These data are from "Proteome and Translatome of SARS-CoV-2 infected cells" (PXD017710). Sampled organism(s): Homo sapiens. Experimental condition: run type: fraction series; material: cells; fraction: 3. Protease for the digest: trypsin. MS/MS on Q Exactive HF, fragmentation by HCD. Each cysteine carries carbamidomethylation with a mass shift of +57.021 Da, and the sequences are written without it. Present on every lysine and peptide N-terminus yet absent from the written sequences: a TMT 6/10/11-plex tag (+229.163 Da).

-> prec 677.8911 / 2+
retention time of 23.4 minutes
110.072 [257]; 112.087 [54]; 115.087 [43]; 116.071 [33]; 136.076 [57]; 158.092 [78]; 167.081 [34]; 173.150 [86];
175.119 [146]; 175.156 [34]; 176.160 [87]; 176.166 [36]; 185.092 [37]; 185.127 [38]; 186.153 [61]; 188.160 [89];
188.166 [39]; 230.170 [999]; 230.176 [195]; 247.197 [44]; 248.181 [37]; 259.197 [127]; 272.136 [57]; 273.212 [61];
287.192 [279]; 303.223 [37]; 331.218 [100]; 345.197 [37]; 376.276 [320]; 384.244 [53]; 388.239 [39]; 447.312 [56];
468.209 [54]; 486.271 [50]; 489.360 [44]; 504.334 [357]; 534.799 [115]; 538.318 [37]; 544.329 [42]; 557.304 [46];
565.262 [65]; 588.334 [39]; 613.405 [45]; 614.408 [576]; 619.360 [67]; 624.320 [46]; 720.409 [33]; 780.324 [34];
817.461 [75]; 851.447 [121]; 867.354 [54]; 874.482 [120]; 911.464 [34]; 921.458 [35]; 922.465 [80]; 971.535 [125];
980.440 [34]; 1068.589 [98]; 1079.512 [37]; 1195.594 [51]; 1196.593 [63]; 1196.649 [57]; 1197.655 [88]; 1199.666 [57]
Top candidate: GPPGPTDGAK, probability 0.99
Formula: C54[13C]8H101N13[15N]2O18
Precursor mass error: +1.4 ppm
Intensity explained: 49%
Cleavages seen: 9 of 9
Taxon: Homo sapiens
Measured neutral mass: 1353.768 Da
Fragment ions:
110.072 [257] (unknown); 112.087 [54] (unknown); 115.087 [43] (unknown); 116.071 [33] (unknown); 136.076 [57] (unknown); 158.092 [78] (unknown); 167.081 [34] (unknown); 173.150 [86] (unknown);
175.119 [146] (unknown); 175.156 [34] (unknown); 176.160 [87] (unknown); 176.166 [36] (unknown); 185.092 [37] (unknown); 185.127 [38] (unknown); 186.153 [61] (unknown); 188.160 [89] (unknown);
188.166 [39] (unknown); 230.170 [999] (whole tag); 230.176 [195] (unknown); 247.197 [44] (unknown); 248.181 [37] (unknown); 259.197 [127] (a1); 272.136 [57] (unknown); 273.212 [61] (unknown);
287.192 [279] (b1); 303.223 [37] (unknown); 331.218 [100] (unknown); 345.197 [37] (unknown); 376.276 [320] (y1); 384.244 [53] (b2); 388.239 [39] (unknown); 447.312 [56] (y2);
468.209 [54] (internal PGPTD); 486.271 [50] (y8^2+); 489.360 [44] (unknown); 504.334 [357] (y3); 534.799 [115] (y9^2+); 538.318 [37] (b4); 544.329 [42] (unknown); 557.304 [46] (unknown);
565.262 [65] (internal PPGPTD); 588.334 [39] (unknown); 613.405 [45] (unknown); 614.408 [576] (unknown); 619.360 [67] (y4); 624.320 [46] (unknown); 720.409 [33] (y5); 780.324 [34] (unknown);
817.461 [75] (y6); 851.447 [121] (b7); 867.354 [54] (unknown); 874.482 [120] (y7); 911.464 [34] (unknown); 921.458 [35] (unknown); 922.465 [80] (unknown); 971.535 [125] (y8);
980.440 [34] (unknown); 1068.589 [98] (y9); 1079.512 [37] (unknown); 1195.594 [51] (unknown); 1196.593 [63] (unknown); 1196.649 [57] (unknown); 1197.655 [88] (unknown); 1199.666 [57] (unknown)